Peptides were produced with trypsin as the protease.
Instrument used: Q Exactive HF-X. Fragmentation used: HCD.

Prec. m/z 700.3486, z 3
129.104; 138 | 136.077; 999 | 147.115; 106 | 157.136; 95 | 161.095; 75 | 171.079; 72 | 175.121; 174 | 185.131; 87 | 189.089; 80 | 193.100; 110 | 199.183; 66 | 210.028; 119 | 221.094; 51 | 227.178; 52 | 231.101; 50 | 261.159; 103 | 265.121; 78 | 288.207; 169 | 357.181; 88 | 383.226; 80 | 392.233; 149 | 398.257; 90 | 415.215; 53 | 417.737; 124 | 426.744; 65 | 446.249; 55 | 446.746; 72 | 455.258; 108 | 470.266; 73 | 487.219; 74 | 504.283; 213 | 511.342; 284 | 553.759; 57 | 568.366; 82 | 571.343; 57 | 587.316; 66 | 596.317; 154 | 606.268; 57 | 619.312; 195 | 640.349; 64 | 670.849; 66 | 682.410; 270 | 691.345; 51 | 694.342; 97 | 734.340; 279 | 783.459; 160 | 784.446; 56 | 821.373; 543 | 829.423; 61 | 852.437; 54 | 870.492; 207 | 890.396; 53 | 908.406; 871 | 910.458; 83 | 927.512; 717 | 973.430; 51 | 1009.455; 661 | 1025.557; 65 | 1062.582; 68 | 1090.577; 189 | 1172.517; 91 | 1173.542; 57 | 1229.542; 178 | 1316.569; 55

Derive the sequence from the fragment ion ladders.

The precursor appears at m/z 700.3486 with charge 3+; its neutral mass is 2098.024 Da.

y series read C-terminus first; origin at water plus a proton (19.018):
y1 175.121: +156.103 = R
y2 288.207: +113.086 = L/I
y4 504.283: +216.076 = a gap that could be C + L/I, or D + T, or E + S
y5 619.312: +115.029 = D
y6 734.340: +115.028 = D
y7 821.373: +87.033 = S
y8 908.406: +87.033 = S
y9 1009.455: +101.049 = T
y10 1172.517: +163.062 = Y
y11 1229.542: +57.025 = G
y12 1316.569: +87.027 = S
Remainder from the last y ion to MH+: 782.46 = a gap, left open

b fragments, read from the N-terminus, starting with one proton (1.007):
b(n) 398.257: +397.250 = a gap, left open
b(n) 511.342: +113.085 = L/I
b(n) 568.366: +57.024 = G
b(n) 682.410: +114.044 = N
b(n) 783.459: +101.049 = T
b(n) 870.492: +87.033 = S
b(n) 927.512: +57.020 = G
b(n) 1090.577: +163.065 = Y

Reading, N- to C-terminus: (397.250 Da)LGNTSGYTSSDD(216.076 Da)LR (unresolved stretches are given as masses). Read L as L or I.

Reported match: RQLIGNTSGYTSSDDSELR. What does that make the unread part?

397.250 Da is RQL, whose residues add up to 397.244.
216.076 Da is SE, whose residues add up to 216.075.
Whole peptide: calculated 2097.993 Da, measured 2098.024.

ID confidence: 99%
Peaks accounted for: 136.077 immonium Y; 161.095 int(TS-CO); 171.079 int(TS-H2O); 175.121 y1; 189.089 int(TS); 193.100 int(GY-CO); 199.183 int(LI-CO); 221.094 int(GY); 227.178 int(LI); 265.121 int(YT); 288.207 y2; 383.226 b7-H2O²⁺; 392.233 b7²⁺; 398.257 b3; 426.744 b8-H2O²⁺; 455.258 b9-H2O²⁺; 504.283 y4; 511.342 b4; 568.366 b5; 587.316 b11-H2O²⁺; 596.317 b11²⁺; 606.268 y11-H2O²⁺; 619.312 y5; 682.410 b6; 694.342 p-H2O³⁺; 734.340 y6; 783.459 b7; 821.373 y7; 870.492 b8; 890.396 y8-H2O; 908.406 y8; 927.512 b9; 1009.455 y9; 1062.582 a10; 1090.577 b10; 1172.517 y10; 1229.542 y11; 1316.569 y12